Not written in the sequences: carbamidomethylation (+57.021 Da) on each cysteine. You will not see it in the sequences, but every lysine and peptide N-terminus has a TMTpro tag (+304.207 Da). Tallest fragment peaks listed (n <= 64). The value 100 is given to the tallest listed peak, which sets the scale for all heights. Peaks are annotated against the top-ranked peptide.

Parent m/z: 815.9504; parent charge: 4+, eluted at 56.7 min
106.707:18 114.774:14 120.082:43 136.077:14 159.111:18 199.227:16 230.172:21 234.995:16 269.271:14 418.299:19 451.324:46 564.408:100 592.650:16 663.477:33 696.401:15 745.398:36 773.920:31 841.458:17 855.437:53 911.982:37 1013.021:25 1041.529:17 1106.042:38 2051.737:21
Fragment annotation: 564.408 = y2 | 855.437 = b9++ | 451.324 = y1 | 120.082 = imm F | 911.982 = b10++ | 745.398 = b7++ | 663.477 = y3 | 773.920 = b8++ | 418.299 = b1 | 696.401 = b3 | 136.077 = imm Y
Ranking:
1) IYDMDKDGYISNGELFQVLK | 90%
Mods: only the fixed ones; Formula: C130[13C]21H237N27[15N]6O43S; Calculated monoisotopic mass: 3259.7620 Da; Precursor error: +3.2 ppm; Matched intensity: 63%; Bond coverage: 9 of 19; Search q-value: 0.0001; Protein's organism: Mus musculus

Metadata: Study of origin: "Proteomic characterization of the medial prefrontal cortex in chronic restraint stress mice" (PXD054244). The specimen is from Mus musculus. The sample: material: medial prefrontal cortex. Digestion of the proteins employed trypsin. Note that the instrument was Orbitrap Fusion Lumos.